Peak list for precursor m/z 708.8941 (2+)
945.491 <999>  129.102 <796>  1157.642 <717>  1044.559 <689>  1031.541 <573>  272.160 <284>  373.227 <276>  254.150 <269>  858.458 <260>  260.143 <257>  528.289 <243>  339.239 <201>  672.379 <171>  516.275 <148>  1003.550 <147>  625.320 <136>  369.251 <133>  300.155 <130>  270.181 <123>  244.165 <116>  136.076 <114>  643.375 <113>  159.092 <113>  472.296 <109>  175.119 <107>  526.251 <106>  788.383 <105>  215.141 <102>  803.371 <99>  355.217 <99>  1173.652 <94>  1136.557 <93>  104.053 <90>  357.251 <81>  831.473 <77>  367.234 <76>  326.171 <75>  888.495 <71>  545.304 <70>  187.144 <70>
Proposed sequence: MKLVSWNVNGLR [0.99]
Elemental formula: C63H105N19O16S | Calculated monoisotopic mass: 1415.7707 Da | Matched intensity: 47% | Bonds covered: 7 of 11 | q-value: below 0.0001 | Protein match: Exodeoxyribonuclease III Xth (Amuc_0958, B2UQQ5) | Residues: 1-12 | Stretches of unproven order: N7-L11
Assigned peaks: 175.119 y(1)+ +R, 672.379 y(6)+, 858.458 y(7)+ +W, 945.491 y(8)+ +S, 1044.559 y(9)+ +V, 1157.642 y(10)+ +L, 643.375 y(11)++ +K, 260.143 b(2)+ +MK, 373.227 b(3)+ +L, 472.296 b(4)+ +V, 355.217 b(3)-H2O+, 104.053 imm M, 159.092 imm W

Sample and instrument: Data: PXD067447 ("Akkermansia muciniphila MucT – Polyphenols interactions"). This one is from Akkermansia muciniphila ATCC BAA-835. Sample conditions: strain: MucT (ATCC BAA-835); material: cells; medium: basal medium; treatment: vehicle control; time: 21 h. Digestion: trypsin. MS/MS on Orbitrap Exploris 480, fragmentation by HCD.